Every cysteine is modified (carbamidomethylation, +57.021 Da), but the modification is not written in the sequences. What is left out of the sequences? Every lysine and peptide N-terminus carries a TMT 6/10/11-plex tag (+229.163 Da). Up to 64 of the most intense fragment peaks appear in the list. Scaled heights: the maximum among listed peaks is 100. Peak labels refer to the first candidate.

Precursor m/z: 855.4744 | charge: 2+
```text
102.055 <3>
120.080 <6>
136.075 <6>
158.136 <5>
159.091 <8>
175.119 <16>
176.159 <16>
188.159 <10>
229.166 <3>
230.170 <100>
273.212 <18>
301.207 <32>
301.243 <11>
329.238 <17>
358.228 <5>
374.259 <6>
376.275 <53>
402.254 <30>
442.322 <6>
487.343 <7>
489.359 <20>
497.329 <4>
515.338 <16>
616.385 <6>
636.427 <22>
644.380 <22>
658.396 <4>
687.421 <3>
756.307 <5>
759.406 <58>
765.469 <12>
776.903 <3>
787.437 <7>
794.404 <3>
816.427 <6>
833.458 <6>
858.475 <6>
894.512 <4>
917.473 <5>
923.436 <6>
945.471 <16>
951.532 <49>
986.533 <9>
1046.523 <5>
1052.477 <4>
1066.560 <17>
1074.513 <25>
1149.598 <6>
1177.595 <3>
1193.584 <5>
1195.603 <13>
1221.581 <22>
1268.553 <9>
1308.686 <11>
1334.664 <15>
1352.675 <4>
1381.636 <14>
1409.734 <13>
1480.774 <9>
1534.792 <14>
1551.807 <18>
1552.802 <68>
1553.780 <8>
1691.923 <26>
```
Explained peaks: cleaved tag = 230.170, b5 = 759.406, y1 = 376.275, y6 = 951.532, b1 = 301.207, b2 = 402.254, b8 = 1074.513, b9 = 1221.581, b4 = 644.380, y3 = 636.427, y2 = 489.359, a1 = 273.212, y7 = 1066.560, b7 = 945.471, b3 = 515.338, b10 = 1334.664, y10 = 1409.734, y8 = 1195.603, y4 = 765.469, y9 = 1308.686, a3 = 487.343, b6 = 816.427, F immonium = 120.080, a2 = 374.259, a4 = 616.385, a9 = 1193.584, a7 = 917.473, a8 = 1046.523, y5 = 894.512, b3-18 = 497.329, y8-18 = 1177.595, E immonium = 102.055
Putative peptide: ATLEDGEEFLK [99%]
Formula: C71[13C]8H126N14[15N]2O25
Precursor error: +3.1 ppm
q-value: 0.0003
Protein: Uncharacterized protein (NEMVEDRAFT_v1g242530, A7S372)
Protein positions: 178-188
Precursor neutral mass: 1708.934 Da

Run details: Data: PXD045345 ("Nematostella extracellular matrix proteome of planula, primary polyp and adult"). Taxonomy: Nematostella vectensis. The peptides result from digestion with trypsin. The instrument used was Q Exactive.